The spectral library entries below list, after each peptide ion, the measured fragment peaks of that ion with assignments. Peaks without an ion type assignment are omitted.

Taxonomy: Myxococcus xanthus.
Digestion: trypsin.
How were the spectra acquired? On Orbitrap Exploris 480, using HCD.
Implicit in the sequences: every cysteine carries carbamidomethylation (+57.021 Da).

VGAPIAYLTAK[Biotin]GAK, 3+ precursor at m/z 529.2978
801.428	1.00 (y6+)
629.350	0.64 (y4+)
700.380	0.39 (y5+)
275.171	0.38 (y3+)
914.509	0.32 (y7+)
509.310	0.31 (b6+)
672.373	0.30 (b7+)
282.181	0.24 (int. API)
401.220	0.15 (y6++)
1077.568	0.14 (y8+)
1148.616	0.13 (y9+)
679.882	0.10 (y11++)
527.266	0.10 (int. TAK[Biotin])
483.242	0.08 (int. AK[Biotin]G)
Confidence in the match: high

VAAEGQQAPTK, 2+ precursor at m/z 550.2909
929.471	1.00 (y9+)
729.390	0.90 (y7+)
858.434	0.54 (y8+)
345.214	0.46 (y3+)
1000.509	0.34 (y10+)
416.251	0.25 (y4+)
544.313	0.13 (y5+)
465.238	0.12 (y9++)
672.373	0.09 (y6+)
840.421	0.07 (y8-H2O+)
500.758	0.07 (y10++)
272.125	0.07 (int. AAE)
371.194	0.06 (b4+)
429.721	0.06 (y8++)
841.411	0.05 (y8-NH3+)
912.452	0.04 (y9-NH3+)
755.376	0.04 (b8+)
258.110	0.04 (int. AEG)
343.199	0.04 (a4+)
314.147	0.03 (int. GQQ)
491.754	0.03 (y10-H2O++)
327.203	0.03 (y3-H2O+)
Confidence in the match: very high